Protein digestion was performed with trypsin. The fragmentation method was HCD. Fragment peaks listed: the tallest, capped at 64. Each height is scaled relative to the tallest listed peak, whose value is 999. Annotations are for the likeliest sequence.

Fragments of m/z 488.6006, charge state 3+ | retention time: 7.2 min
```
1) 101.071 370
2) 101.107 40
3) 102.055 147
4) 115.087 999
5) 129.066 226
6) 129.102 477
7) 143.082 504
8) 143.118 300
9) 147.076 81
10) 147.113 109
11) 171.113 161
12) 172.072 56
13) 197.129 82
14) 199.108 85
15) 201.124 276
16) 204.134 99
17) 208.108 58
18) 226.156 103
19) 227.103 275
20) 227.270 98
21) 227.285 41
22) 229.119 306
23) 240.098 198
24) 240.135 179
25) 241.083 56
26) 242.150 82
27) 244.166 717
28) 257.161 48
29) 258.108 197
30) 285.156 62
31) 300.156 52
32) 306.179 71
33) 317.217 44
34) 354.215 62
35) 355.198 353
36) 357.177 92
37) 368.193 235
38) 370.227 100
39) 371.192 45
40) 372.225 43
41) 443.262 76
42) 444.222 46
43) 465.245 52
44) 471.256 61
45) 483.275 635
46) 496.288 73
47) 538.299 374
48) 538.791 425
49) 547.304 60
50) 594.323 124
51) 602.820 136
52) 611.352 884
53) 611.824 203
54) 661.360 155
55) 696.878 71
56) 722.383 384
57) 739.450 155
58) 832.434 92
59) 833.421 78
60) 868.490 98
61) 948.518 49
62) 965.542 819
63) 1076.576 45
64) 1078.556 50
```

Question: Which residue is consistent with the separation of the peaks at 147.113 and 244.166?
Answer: The gap is 97.053, which matches proline (P), residue mass 97.053.

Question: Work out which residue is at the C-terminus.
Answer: K (lysine).

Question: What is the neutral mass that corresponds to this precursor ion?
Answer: The value is 1462.780 Da, the product of (m/z − 1.00728) and 3.

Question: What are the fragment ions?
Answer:
147.11 → y1 +K
244.17 → y2 +P
372.23 → y3 +Q
443.26 → y4 +A
611.35 → y6 +PA
306.18 → y6^2
739.45 → y7 +K
370.23 → y7^2
868.49 → y8 +E
965.54 → y9 +P
483.28 → y9^2
547.30 → y10^2 +Q
611.82 → y11^2 +E
661.36 → y12^2 +V
696.88 → y13^2 +A
143.08 → b2 +AA
242.15 → b3 +V
371.19 → b4 +E
129.10 → y1-H2O
226.16 → y2-H2O
354.22 → y3-H2O
355.20 → y3-NH3
594.32 → y6-NH3
948.52 → y9-NH3
1076.58 → y10-NH3
538.30 → y10-H2O^2
538.79 → y10-NH3^2
602.82 → y11-H2O^2
115.09 → a2
143.12 → AV-CO internal
171.11 → AV internal
199.11 → PE-CO internal
201.12 → VE-CO internal
227.10 → PE internal
229.12 → VE internal
240.10 → EQ-H2O internal
240.14 → PAA internal
258.11 → EQ internal
300.16 → AVE internal
357.18 → VEQ internal
368.19 → PAAQ internal
465.25 → PAAQP internal
101.07 → immonium Q
101.11 → immonium K
102.06 → immonium E

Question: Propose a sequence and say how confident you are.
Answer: AAVEQPEKPAAQPK - 0.99

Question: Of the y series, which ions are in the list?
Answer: y1, y2, y3, y4, y6, y7, y8, y9, y10, y11, y12 and y13.